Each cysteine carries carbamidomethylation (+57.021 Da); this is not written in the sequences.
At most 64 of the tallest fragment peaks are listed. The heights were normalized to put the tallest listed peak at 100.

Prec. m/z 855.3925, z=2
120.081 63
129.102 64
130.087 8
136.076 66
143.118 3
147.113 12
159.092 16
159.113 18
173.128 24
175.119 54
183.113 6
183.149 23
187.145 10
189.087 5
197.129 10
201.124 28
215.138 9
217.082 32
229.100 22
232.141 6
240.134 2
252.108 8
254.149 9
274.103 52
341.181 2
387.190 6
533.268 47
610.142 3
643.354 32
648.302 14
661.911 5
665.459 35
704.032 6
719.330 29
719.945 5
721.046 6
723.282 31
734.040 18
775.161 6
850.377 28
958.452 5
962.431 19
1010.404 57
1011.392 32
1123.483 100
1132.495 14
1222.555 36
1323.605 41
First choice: TDGLTVLCMADETAGR [0.99]
Modifications: only the fixed ones; Molecular formula: C68H116N20O27S2; Intensity explained: 53%; Bonds covered: 12 of 15; Observed mass: 1708.770 Da; Residues the ladder does not order: T1-D2, E12-A14
Peak labels: y1 (175.119), y2 (232.141), y5 (533.268), y6 (648.302), y7 (719.330), y8 (850.377), y9 (1010.404), y10 (1123.483), y11 (1222.555), y12 (1323.605), b2 (217.082), b3 (274.103), b4 (387.190), a2 (189.087), int. TV-CO (173.128), int. TV-H2O (183.113), int. LT-CO (187.145), int. LT-H2O (197.129), int. TV (201.124), int. LT (215.138)

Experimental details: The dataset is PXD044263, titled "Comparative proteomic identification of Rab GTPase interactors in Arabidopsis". The sample was prepared from Arabidopsis thaliana. Conditions of this sample: strain: Col-0; material: roots; treatment: naphthyl acetic acid; dose: 5 µM; time: 3 days after treatment (17 days growth); medium: 0.3x Murashige and Skoog, 1% sucrose, liquid; extract: anti-GFP co-immunoprecipitation of crosslinked microsomes. Peptides were produced with trypsin as the protease. Measured on Q Exactive.